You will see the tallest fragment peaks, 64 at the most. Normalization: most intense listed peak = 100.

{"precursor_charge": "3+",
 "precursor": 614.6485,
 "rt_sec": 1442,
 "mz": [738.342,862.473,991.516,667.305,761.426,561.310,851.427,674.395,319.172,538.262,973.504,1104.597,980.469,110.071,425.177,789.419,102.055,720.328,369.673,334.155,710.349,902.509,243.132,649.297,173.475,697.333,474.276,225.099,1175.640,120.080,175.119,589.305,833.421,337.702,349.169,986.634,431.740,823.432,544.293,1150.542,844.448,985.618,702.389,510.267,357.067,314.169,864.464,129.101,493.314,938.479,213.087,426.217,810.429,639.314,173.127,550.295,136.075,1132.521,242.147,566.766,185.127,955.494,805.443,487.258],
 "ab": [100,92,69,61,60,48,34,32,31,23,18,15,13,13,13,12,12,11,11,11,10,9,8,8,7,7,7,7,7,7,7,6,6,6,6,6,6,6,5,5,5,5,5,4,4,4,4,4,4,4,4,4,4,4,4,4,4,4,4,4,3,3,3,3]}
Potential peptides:
* HSEALEALETSIK[+114.0429]GSR: 99%
Modifications: a diglycine remnant of ubiquitin on K13
Chemical formula: C76H128N24O29
Calculated monoisotopic mass: 1840.9279 Da
Error: -2.3 ppm
Bonds covered: 12 of 15
Source protein: FERM, ARHGEF and pleckstrin domain-containing protein 1 (Farp1, F8VPU2)
Measured neutral mass: 1840.924 Da
Residues whose order the peaks leave open: H1-S2, E3-A4, G14-S15
Peak assignments:
175.119,y(1)
319.172,y(3)
561.310,y(4)
674.395,y(5)
337.702,y(5)++
761.426,y(6)
862.473,y(7)
431.740,y(7)++
991.516,y(8)
1104.597,y(9)
1175.640,y(10)
225.099,b(2)
425.177,b(4)
538.262,b(5)
667.305,b(6)
334.155,b(6)++
738.342,b(7)
369.673,b(7)++
851.427,b(8)
426.217,b(8)++
980.469,b(9)
973.504,y(8)-H2O
487.258,y(8)-H2O++
649.297,b(6)-H2O
720.328,b(7)-H2O
833.421,b(8)-H2O
1150.542,b(11)-H2O
510.267,a(5)
639.314,a(6)
710.349,a(7)
823.432,a(8)
185.127,internal-AL
243.132,internal-LE
314.169,internal-EAL
102.055,immonium E
110.071,immonium H

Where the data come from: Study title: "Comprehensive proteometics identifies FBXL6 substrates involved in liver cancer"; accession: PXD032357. Sample species: Mus musculus. Sample details: material: liver tissue; health: hepatocellular carcinoma. The proteins were cleaved with trypsin. The measurements used Orbitrap Fusion as the mass spectrometer and HCD for fragmentation.